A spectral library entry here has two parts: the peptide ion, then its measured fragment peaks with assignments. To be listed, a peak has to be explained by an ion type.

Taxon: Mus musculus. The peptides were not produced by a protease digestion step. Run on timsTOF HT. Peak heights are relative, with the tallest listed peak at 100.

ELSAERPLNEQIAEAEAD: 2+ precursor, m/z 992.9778
272.122 10 int AEA
316.111 17 y3-H2O
334.122 24 y3
401.166 28 int AEAE
405.161 95 y4
534.208 27 y5
605.243 100 y6
625.315 14 b11-H2O(2+)
686.350 38 b6
690.861 70 b12(2+)
726.380 12 b13(2+)
790.904 64 b14(2+)
817.414 52 b15-H2O(2+)
826.416 81 b15(2+)
828.401 11 y15(2+)
882.419 11 b16-NH3(2+)
882.925 14 b16-NH3(2+) isotope
890.940 58 b16(2+)
891.444 80 b16(2+) isotope
917.957 16 b17-NH3(2+)
926.459 52 b17(2+)
983.979 24 precursor-H2O(2+)
1089.472 9 y10
1380.731 10 b12
Posterior probability: 0.99